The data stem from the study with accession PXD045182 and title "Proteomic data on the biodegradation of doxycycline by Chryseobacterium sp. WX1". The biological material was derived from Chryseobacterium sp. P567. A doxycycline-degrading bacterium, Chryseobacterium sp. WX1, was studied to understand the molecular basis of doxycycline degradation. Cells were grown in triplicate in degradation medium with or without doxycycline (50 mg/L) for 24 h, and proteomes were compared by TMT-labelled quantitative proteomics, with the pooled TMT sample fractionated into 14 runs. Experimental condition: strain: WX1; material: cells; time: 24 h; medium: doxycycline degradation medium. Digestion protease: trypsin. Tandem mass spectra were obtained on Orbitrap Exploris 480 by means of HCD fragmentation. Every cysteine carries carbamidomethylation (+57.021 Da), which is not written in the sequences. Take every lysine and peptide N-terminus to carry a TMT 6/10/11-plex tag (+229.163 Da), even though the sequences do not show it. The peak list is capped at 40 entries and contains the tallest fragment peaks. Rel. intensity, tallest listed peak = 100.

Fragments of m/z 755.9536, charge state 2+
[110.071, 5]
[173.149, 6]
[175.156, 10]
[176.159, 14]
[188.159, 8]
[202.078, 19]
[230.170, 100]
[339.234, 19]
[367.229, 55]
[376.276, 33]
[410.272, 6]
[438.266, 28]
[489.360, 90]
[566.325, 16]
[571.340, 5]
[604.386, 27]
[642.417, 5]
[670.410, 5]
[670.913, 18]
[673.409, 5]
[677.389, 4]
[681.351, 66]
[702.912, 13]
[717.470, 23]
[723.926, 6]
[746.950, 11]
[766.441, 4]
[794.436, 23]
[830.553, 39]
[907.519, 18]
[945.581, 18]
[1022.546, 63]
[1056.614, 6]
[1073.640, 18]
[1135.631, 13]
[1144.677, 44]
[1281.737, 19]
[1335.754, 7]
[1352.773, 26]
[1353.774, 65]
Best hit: HAQDIIDLK (confidence 99%)
Calculated mass: 1509.8921 Da
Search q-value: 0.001
Measured neutral mass: 1509.893 Da
Stretches of unproven order: none
Fragment matches:
[110.071, 5] "immonium H"
[173.149, 6] "?"
[175.156, 10] "?"
[176.159, 14] "?"
[188.159, 8] "?"
[202.078, 19] "?"
[230.170, 100] "intact tag"
[339.234, 19] "a1"
[367.229, 55] "b1"
[376.276, 33] "y1"
[410.272, 6] "a2"
[438.266, 28] "b2"
[489.360, 90] "y2"
[566.325, 16] "b3"
[571.340, 5] "?"
[604.386, 27] "y3"
[642.417, 5] "?"
[670.410, 5] "?"
[670.913, 18] "?"
[673.409, 5] "?"
[677.389, 4] "?"
[681.351, 66] "b4"
[702.912, 13] "?"
[717.470, 23] "y4"
[723.926, 6] "?"
[746.950, 11] "p-H2O^2"
[766.441, 4] "a5"
[794.436, 23] "b5"
[830.553, 39] "y5"
[907.519, 18] "b6"
[945.581, 18] "y6"
[1022.546, 63] "b7"
[1056.614, 6] "y7-NH3"
[1073.640, 18] "y7"
[1135.631, 13] "b8"
[1144.677, 44] "y8"
[1281.737, 19] "?"
[1335.754, 7] "?"
[1352.773, 26] "?"
[1353.774, 65] "?"